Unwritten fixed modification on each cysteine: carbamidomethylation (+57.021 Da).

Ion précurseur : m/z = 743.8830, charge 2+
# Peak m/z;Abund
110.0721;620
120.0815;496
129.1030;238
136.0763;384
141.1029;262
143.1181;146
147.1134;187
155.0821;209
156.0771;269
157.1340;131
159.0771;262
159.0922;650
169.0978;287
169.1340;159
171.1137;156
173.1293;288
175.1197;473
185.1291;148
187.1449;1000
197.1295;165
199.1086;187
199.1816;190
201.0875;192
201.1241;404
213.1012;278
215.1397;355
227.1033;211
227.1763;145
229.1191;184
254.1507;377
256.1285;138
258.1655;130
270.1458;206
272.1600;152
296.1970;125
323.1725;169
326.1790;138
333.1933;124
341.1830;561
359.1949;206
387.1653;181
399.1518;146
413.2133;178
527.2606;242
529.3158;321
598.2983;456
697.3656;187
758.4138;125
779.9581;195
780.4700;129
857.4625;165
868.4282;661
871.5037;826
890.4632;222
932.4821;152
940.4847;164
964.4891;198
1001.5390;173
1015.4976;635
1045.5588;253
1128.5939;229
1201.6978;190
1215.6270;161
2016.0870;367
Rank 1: AEWVEETLPVWK
Confidence: probable, 90%
Elemental formula: C71H103N15O20 | Theoretical neutral mass: 1485.7504 Da | Precursor error: +0.7 ppm | Protein match: Hydrolase (SRIMR7_13515, A0ABY3YZ94) | Protein positions: 151-162
Fragment ions: immonium W (159.0922); y(4) (529.3158); y(1)-H2O (129.1030); b(2) (201.0875); y(1) (147.1134); b(3) (387.1653); y(8) (1001.5390); y(2) (333.1933)

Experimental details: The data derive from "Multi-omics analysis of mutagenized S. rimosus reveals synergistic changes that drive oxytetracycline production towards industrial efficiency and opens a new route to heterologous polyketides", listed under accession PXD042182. In terms of species, the sample is from Streptomyces rimosus subsp. rimosus. Conditions of this sample: material: cells. The peptides result from digestion with trypsin. Tandem mass spectra were obtained on Q Exactive HF. Fragment m/z values are singly charged equivalents where a charge could be assigned, and as recorded otherwise.